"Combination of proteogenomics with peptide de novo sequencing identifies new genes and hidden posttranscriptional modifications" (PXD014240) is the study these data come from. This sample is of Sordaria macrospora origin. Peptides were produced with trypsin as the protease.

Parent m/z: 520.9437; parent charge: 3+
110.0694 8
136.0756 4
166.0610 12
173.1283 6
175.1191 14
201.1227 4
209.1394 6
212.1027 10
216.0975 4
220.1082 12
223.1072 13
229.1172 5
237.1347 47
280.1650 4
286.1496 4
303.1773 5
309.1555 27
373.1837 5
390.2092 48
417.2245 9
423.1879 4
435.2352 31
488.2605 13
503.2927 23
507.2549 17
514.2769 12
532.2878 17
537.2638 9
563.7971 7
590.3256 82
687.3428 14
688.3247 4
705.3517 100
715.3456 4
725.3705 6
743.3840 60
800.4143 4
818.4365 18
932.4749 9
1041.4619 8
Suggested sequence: VHPTPPNIDSLSQR - 99%
Monoisotopic mass: 1559.8056 Da
Mass error: +2.3 ppm
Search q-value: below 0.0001
Organism: Sordaria macrospora
Stretches of unproven order: V1-H2, P3-T4
Ion assignments:
- y(6), 705.3517
- y(5), 590.3256
- b(7), 743.3840
- y(3), 390.2092
- b(2), 237.1347
- b(4), 435.2352
- internal PPN, 309.1555
- y(4), 503.2927
- y(7), 818.4365
- internal PTPPN, 507.2549
- b(5), 532.2878
- y(6)-H2O, 687.3428
- y(1), 175.1191
- b(5)-H2O, 514.2769
- internal PN, 212.1027
- internal PPNID, 537.2638
- y(8), 932.4749
- b(4)-H2O, 417.2245
- immonium H, 110.0694
- y(10) 2+, 563.7971
- b(7)-H2O, 725.3705
- internal SL-CO, 173.1283
- a(2), 209.1394
- y(3)-NH3, 373.1837
- internal ID, 229.1172
- y(2), 303.1773
- y(6)-NH3, 688.3247
- internal SL, 201.1227
- internal SQ, 216.0975
- y(2)-NH3, 286.1496